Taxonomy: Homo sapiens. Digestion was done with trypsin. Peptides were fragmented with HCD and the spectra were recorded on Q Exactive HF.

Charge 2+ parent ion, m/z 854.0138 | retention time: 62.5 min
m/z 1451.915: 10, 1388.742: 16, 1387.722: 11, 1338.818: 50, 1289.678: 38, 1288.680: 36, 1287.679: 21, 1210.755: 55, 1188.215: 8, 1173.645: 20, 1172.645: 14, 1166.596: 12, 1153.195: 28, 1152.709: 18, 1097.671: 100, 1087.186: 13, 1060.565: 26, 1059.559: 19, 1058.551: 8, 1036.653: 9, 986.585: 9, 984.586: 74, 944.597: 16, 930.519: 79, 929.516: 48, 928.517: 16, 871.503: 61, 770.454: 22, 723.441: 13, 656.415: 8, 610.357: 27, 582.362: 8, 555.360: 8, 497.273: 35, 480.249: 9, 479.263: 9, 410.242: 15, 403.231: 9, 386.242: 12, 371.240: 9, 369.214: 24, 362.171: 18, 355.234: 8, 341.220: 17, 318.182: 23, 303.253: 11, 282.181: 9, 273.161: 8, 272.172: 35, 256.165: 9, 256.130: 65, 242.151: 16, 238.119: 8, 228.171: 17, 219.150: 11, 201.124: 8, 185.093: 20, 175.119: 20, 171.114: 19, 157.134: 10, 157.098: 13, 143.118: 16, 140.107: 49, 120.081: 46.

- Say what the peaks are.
  157.098 is a2, 175.119 is y1, 185.093 is b2, 238.119 is b3-H2O, 242.151 is int(LQ), 256.130 is b3, 272.172 is y2, 282.181 is int(PAL), 341.220 is a4, 355.234 is int(LQI), 369.214 is b4, 371.240 is y3, 410.242 is int(PALQ), 479.263 is b5-H2O, 480.249 is b5-NH3, 497.273 is b5, 555.360 is y4, 582.362 is a6, 610.357 is b6, 656.415 is y5, 723.441 is b7, 770.454 is y6, 871.503 is y7, 984.586 is y8, 1097.671 is y9, 1210.755 is y10, 1338.818 is y11

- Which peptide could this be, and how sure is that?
  SPALQILLTNTK[Propionyl]VPR
Confidence in the match: 90%
Competing matches: none

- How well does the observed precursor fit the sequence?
  The calculated m/z equals 854.0118; accordingly, the error equals +2.3 ppm.

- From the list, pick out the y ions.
  y1, y2, y3, y4, y5, y6, y7, y8, y9, y10 and y11.

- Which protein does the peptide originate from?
  Mevalonate kinase (MVK, Q03426), residues 227 to 241.